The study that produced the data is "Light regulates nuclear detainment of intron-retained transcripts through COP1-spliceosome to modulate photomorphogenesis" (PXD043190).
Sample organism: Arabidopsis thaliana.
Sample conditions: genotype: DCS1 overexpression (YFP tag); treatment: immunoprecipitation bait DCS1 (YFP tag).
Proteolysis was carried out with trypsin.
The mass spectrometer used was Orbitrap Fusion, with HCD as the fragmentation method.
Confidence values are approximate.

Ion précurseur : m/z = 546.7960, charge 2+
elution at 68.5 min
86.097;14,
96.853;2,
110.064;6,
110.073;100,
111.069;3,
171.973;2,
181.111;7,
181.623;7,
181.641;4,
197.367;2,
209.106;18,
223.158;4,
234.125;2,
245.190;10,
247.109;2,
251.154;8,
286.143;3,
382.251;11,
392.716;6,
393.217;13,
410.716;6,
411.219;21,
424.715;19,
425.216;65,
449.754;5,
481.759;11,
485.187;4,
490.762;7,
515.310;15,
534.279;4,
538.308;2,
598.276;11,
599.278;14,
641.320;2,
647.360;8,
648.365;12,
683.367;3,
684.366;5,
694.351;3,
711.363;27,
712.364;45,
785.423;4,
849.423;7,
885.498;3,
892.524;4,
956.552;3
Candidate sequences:
1. HAM(ox)EIIHLL | very high, 98%
Modified residues: oxidation on M3; Chemical formula: C49H81N13O13S; Calculated mass: 1091.5798 Da; Precursor error: -2.1 ppm; Intensity explained: 46%; Backbone bonds with an ion: 5 of 8; Observed mass: 1091.577 Da; Cleavage: one end was not made by the enzyme; Stretches of unproven order: H1-A2, M3-E4
Assignments: 245.190 = y2, 382.251 = y3, 209.106 = b2, 485.187 = b4, 598.276 = b5, 711.363 = b6, 424.715 = b7^2, 534.279 = b5-64, 647.360 = b6-64, 181.111 = a2, 683.367 = a6, 223.158 = IH-28 internal, 251.154 = IH internal, 86.097 = immonium L/I, 110.073 = immonium H